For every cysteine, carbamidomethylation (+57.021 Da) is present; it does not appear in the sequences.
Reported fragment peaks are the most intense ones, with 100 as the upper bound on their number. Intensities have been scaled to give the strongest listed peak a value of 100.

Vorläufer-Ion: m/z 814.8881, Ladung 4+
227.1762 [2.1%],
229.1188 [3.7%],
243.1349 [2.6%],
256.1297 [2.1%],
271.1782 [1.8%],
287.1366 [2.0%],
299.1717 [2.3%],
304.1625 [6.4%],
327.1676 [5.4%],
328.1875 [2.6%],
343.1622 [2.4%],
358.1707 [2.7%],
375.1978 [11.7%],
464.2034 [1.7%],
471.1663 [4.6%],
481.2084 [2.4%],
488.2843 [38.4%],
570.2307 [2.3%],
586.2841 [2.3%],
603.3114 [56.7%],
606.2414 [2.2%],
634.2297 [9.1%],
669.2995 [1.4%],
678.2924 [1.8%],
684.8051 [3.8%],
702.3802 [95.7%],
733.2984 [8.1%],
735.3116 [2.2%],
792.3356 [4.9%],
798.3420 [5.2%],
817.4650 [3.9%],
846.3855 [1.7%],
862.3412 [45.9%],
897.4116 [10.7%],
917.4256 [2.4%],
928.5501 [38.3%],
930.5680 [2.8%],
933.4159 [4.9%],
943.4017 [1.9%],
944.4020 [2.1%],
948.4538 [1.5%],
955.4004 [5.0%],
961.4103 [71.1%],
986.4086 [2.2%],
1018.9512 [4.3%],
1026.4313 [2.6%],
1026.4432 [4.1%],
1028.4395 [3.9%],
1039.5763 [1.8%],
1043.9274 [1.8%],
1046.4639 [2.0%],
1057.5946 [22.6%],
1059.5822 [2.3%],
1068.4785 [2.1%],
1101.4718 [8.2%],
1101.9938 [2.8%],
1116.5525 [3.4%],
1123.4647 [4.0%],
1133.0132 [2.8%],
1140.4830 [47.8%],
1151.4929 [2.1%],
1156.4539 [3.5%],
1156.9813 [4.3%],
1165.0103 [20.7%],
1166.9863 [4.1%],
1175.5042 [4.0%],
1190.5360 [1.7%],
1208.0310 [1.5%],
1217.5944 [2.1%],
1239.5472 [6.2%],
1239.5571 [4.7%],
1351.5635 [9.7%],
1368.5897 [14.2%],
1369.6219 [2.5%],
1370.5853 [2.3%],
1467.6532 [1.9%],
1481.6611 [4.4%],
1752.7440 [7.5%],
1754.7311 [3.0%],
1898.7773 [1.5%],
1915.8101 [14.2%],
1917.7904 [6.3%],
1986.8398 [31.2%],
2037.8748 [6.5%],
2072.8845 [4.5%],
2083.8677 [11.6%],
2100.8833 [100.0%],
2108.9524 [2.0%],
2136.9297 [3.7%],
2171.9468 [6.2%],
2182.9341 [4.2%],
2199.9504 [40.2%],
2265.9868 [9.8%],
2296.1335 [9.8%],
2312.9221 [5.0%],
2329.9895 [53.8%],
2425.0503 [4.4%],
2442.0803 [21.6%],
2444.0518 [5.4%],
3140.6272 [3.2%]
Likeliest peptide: M(ox)ADHYVEVPGGTNNHNYANVELIVDIAER [90%]; alternatively MADH(ox)YVEVPGGTNNHNYANVELIVDIAER [5%]
Formula: C140H214N40O48S; Calculated mass: 3255.5255 Da; Error: -0.7 ppm; Explained intensity: 71%; Bonds covered: 17 of 28; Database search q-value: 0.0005; Protein: Biotin carboxylase (SMACR_09567, A0A8S8ZG96); Position in protein: 105-133; Order not fixed by the main ion series: M1-H4, P9-N16, E28-R29
Interpreted peaks for the first candidate: 2100.88 b19, 702.38 y6, 961.41 b8, 603.31 y5, 862.34 b7, 2199.95 b20, 488.28 y4, 928.55 y8, 1986.84 b18, 1057.59 y9, 2442.08 b22, 1165.01 b21++, 1915.81 b17, 375.20 y3, 2083.87 b19-NH3, 897.41 b8-CH4SO, 2296.13 y21, 634.23 b5, 733.30 b6, 1752.74 b16, 304.16 y2, 2171.95 a20, 798.34 b7-CH4SO, 933.42 a8, 471.17 b4, 2072.88 a19, 2425.05 b22-NH3, 2182.93 b20-NH3, 229.12 int VE, 358.17 y3-NH3, 328.19 int VEV, 243.13 int EL, 481.21 b8++, 343.16 int NVE, 570.23 b5-CH4SO, 586.28 y5-NH3, 227.18 int LI, 944.40 b8-H2O 13C, 287.14 y2-NH3, 943.40 b8-H2O, 1039.58 y9-H2O, 1898.78 b17-NH3, 669.30 b6-CH4SO

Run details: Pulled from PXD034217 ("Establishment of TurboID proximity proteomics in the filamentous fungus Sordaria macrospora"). Sample from Sordaria macrospora. The sample: material: mycelium; medium: Sordaria Westergaard's medium with 50 nM biotin and 40 mg/L arginine; time: 4 days growth; treatment: biotin boost 10 µM, 30 min; extract: biotin affinity purification (Strep-Tactin). The protease here was trypsin. Tandem mass spectra were obtained on Q Exactive HF. These are deconvoluted peaks, so an ion of higher charge, the precursor included, can appear at its 1+ m/z.